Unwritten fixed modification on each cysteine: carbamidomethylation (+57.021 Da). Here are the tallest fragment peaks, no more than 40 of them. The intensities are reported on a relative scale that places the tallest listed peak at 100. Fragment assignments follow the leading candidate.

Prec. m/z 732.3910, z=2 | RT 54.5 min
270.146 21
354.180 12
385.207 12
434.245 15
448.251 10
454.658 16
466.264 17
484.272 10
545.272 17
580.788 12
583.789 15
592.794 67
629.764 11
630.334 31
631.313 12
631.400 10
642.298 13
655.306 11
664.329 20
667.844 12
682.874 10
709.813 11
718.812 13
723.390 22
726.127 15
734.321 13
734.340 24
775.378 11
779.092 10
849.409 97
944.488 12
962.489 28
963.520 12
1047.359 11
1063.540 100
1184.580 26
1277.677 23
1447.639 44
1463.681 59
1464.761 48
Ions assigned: y3 = 434.245, y5 = 664.329, y7 = 849.409, y8 = 962.489, y9 = 1063.540, y11 = 1277.677, y4-H2O = 545.272, y8-H2O = 944.488, y11-H2O++ = 630.334, b3-H2O = 270.146, b5-H2O = 484.272, p-H2O++ = 723.390
Candidates, best first:
1) VSTLTIGQTEWTK (secure, 99%)
Mods: none | Elemental formula: C65H106N16O22 | Calculated mass: 1462.7668 Da | Intensity explained: 42% | Cleavages seen: 6 of 12 | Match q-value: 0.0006 | Source protein: Immunglobulin tau-5 heavy chain constant region (D3WHV5)

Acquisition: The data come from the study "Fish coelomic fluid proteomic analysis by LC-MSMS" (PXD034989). The peptides come from proteins digested with trypsin. Analysis was carried out on timsTOF Pro.